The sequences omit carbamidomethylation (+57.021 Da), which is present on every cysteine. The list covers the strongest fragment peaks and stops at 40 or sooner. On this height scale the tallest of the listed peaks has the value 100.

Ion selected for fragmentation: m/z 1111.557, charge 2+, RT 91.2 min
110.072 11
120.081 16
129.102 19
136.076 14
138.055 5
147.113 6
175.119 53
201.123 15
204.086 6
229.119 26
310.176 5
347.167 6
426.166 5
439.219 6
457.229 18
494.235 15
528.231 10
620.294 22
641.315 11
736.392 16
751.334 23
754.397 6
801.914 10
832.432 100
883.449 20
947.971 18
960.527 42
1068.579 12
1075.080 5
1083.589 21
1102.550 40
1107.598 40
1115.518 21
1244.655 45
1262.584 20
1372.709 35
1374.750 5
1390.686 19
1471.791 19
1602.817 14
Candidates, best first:
- EVVEYMVQHFKPQIFGDR, probability 0.99
Mods: none; Molecular formula: C102H152N26O28S; Calculated mass: 2221.0990 Da; Matched intensity: 86%; Backbone bonds with an ion: 13 of 17; Neutral mass: 2221.099 Da
Annotation: 110.07: imm H, 120.08: imm F, 136.08: imm Y, 175.12: y1+, 201.12: a2+, 229.12: b2+, 310.18: b3-H2O+, 347.17: y3+, 439.22: b4-H2O+, 457.23: b4+, 494.24: y4+, 620.29: b5+, 736.39: y12++, 751.33: b6+, 801.91: y13++, 832.43: y7+, 883.45: y14++, 947.97: y15++, 960.53: y8+, 1102.55: precursor-H2O++, 1107.60: y9+, 1115.52: b9+, 1244.66: y10+, 1262.58: b10+, 1372.71: y11+, 1390.69: b11+, 1471.79: y12+, 1602.82: y13+

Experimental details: Sample organism: Homo sapiens. Experimental condition: material: bladder tissue; method: LC-MS/MS, Q Exactive HF. Peptides were produced with trypsin as the protease. Fragmented using HCD.